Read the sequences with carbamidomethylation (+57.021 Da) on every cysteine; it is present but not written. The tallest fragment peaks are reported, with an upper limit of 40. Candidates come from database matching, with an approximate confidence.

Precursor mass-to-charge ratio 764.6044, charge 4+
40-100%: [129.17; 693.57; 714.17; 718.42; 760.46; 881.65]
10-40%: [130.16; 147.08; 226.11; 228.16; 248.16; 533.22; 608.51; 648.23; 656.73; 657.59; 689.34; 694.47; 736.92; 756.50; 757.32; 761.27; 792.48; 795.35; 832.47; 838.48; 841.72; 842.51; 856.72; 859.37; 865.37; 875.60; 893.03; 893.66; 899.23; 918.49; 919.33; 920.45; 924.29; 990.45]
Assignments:
- y1 +K, 147.08
- y2 +T, 248.16
- y5 +ATL, 533.22
- y6 +D, 648.23
- y8 +AL, 832.47
- y9 +S, 919.33
- y10 +A, 990.45
- y14 2+, 736.92
- y18 3+, 656.73
- y20 3+ +GD, 714.17
- y21 3+ +E, 757.32
- y22 3+ +D, 795.35
- y23 3+ +E, 838.48
- y24 3+ +E, 881.65
- y25 3+ +K, 924.29
- b14 2+, 792.48
- b15 2+ +E, 856.72
- b23 3+, 841.72
- b24 3+ +A, 865.37
- b8-NH3 or b25 3+, 899.23
- y9 iso1, 920.45
Leading candidate: ADVKEEDEGDNHEDEKPQASALDATLTK
Est. probability: 99%
Modified residues: none
Formula: C125H199N35O54
Calculated monoisotopic mass: 3054.3902 Da
Precursor error: -0.5 ppm
Explained intensity: 48%
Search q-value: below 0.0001
Order not shown by the fragments: A1-V3, G9-D10, N11-D14, K16-Q18, A21-L22, T25-L26

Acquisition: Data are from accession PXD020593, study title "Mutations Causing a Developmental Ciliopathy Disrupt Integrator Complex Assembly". The study's record names Drosophila melanogaster and Homo sapiens. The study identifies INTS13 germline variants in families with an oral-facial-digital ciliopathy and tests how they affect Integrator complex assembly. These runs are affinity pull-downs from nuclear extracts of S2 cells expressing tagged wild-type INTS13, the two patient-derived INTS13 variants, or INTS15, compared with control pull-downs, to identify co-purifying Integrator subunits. Sample details: strain: S2. The protease used was trypsin. Measured on Orbitrap Fusion. Fragments were measured at unit resolution, so match them within 0.5 m/z.